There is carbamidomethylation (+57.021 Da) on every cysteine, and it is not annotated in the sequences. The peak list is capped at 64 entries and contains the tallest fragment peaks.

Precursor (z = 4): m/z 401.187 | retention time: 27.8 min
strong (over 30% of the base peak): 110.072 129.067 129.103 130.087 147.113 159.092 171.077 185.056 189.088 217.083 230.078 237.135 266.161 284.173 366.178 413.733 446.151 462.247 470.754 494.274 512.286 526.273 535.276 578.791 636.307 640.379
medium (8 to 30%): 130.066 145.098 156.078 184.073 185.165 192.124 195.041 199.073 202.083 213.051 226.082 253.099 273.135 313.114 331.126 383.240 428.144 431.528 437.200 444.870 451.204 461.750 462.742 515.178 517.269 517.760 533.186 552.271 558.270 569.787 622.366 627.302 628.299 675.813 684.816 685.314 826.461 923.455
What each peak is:
y1 147.113
y2 284.173
y3 383.240
y3++ 192.124
y4 512.286
y5 640.379
y6 826.461
y6++ 413.733
y7++ 470.754
y8++ 535.276
y9++ 578.791
y10++ 636.307
b2 217.083
b3 331.126
b4 446.151
b5 533.186
y1-H2O 129.103
y1-NH3 130.087
y2-H2O 266.161
y4-H2O 494.274
y5-H2O 622.366
y7-H2O++ 461.750
y7-NH3++ 462.247
y8-H2O++ 526.273
y9-H2O++ 569.787
y10-H2O++ 627.302
y11-NH3++ 684.816
b2-H2O 199.073
b3-H2O 313.114
b4-H2O 428.144
b5-H2O 515.178
a2 189.088
int(DN-CO) 202.083
int(DN) 230.078
int(VH) 237.135
int(EVH) 366.178
int(ENWK) 558.270
imm. H 110.072
imm. W 159.092
y11-NH3++ isotope 685.314
Top hit: TDNDSENWKEVHK
P(correct): 0.99
Alternative assignments: none in contention
Mods: none
Monoisotopic mass: 1600.7118 Da
Bond coverage: 11 of 12
From protein: L-lactate dehydrogenase B chain (LDHB, P07195)
Neutral mass: 1600.719 Da

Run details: Derived from Homo sapiens. The fragmentation method was HCD.